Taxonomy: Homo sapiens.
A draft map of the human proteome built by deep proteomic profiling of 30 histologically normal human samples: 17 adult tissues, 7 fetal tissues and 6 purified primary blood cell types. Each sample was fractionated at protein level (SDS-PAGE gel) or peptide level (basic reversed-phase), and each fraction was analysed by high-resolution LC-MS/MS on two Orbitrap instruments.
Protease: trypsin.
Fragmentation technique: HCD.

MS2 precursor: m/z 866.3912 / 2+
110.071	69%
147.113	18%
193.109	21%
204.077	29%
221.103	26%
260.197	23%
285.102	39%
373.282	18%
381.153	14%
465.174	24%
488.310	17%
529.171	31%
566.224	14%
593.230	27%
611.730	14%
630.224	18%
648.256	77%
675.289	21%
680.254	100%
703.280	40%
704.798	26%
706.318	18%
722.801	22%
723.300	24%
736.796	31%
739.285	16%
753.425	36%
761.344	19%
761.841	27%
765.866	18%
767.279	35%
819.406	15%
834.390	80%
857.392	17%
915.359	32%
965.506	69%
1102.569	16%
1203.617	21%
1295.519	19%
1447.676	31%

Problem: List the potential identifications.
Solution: HM[+15.9949]EDTHPDHQDILK, probability 99%

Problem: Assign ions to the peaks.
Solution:
680.254  b11^2
834.390  precursor-CH4SO^2
965.506  y8
110.071  immonium H
703.280  b6-CH4SO
285.102  b2
753.425  y6
767.279  b6
915.359  b8-CH4SO
529.171  b4
1447.676  y12
736.796  b12^2
593.230  int PDHQD
221.103  b2-CH4SO
465.174  b4-CH4SO
260.197  y2
1203.617  y10
147.113  y1
630.224  b5
373.282  y3
706.318  int PDHQDI
857.392  precursor-H2O^2
488.310  y4
739.285  a6
1102.569  y9
566.224  b5-CH4SO
381.153  int DHQ